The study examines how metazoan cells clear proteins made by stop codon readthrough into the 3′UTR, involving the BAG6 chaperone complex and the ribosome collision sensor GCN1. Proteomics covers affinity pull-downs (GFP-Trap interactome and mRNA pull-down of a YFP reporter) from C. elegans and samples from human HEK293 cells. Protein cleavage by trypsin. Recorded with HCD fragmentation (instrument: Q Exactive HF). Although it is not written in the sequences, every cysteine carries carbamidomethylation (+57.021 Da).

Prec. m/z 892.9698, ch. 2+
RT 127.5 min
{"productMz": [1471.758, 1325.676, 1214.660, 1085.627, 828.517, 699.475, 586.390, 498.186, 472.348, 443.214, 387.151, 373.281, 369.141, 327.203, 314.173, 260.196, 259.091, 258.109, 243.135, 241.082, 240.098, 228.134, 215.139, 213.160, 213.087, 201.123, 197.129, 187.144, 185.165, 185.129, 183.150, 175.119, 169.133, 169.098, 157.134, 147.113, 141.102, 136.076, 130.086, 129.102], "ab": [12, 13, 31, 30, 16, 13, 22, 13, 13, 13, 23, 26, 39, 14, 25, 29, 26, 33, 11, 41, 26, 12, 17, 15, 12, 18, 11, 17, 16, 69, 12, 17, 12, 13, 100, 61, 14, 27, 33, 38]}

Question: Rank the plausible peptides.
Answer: AIEEQEEQELNVLIK (prob. 0.99)

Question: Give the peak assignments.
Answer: y1-H2O 129.102, y1-NH3 130.086, y1 147.113, a2 157.134, b2 185.129, internal-VL-CO 185.165, internal-VL 213.160, internal-IE-CO 215.139, internal-LN 228.134, internal-EQ-H2O 240.098, internal-EE-H2O 241.082, internal-IE 243.135, internal-EQ 258.109, internal-EE 259.091, y2 260.196, b3 314.173, internal-LNV 327.203, internal-EEQ-H2O 369.141, y3 373.281, internal-EEQ 387.151, b4 443.214, y4 472.348, y5 586.390, y6 699.475, y7 828.517, y9 1085.627, y10 1214.660, y11-NH3 1325.676, y12 1471.758